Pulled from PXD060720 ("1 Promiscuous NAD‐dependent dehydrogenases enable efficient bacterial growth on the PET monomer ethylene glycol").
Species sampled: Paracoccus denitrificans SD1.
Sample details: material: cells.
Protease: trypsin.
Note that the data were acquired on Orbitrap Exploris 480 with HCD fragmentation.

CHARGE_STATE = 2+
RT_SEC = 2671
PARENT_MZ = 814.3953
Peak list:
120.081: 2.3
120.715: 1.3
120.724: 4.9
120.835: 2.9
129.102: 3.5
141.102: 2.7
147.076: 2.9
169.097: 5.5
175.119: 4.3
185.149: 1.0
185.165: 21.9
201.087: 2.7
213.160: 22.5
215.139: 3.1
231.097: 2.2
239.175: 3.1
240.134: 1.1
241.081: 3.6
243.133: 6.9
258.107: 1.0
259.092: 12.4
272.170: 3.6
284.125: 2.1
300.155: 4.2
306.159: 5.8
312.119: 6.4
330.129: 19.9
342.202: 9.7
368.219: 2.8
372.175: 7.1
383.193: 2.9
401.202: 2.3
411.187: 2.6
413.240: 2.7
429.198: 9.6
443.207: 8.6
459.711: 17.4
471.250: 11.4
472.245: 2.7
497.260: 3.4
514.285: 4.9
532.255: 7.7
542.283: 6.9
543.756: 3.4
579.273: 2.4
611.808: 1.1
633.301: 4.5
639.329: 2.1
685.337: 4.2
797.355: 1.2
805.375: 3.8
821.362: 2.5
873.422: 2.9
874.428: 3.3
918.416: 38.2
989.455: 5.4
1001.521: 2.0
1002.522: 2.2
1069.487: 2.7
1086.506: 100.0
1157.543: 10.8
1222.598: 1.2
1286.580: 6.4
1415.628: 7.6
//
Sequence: VIEEAPAPGMTPEMR
Estimated confidence: very high
Alternatives: none found
Chemical formula: C69H114N18O23S2; Theoretical neutral mass: 1626.7746 Da; Precursor mass error: +0.9 ppm; Matched intensity: 78%; Backbone bonds with an ion: 11 of 14; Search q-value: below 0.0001; Species: Paracoccus denitrificans; Order taken from the database: V1-I2, G9-M10, P12-E13
Ion assignments:
141.102 internal-AP-CO
169.097 internal-AP
175.119 y1
185.165 a2
201.087 internal-EA
213.160 b2
215.139 internal-IE-CO
231.097 internal-EE-CO
240.134 internal-APA
241.081 internal-EE-H2O
243.133 internal-IE
259.092 internal-EE
306.159 y2
312.119 internal-EEA-H2O
330.129 internal-EEA
342.202 b3
372.175 internal-IEE
411.187 y7^2+
459.711 y8^2+
514.285 a5
532.255 y4
542.283 b5
543.756 y10^2+
579.273 y11^2+
633.301 y5
639.329 b6
821.362 y7
918.416 y8
989.455 y9
1069.487 y10-NH3
1086.506 y10
1157.543 y11
1286.580 y12
1415.628 y13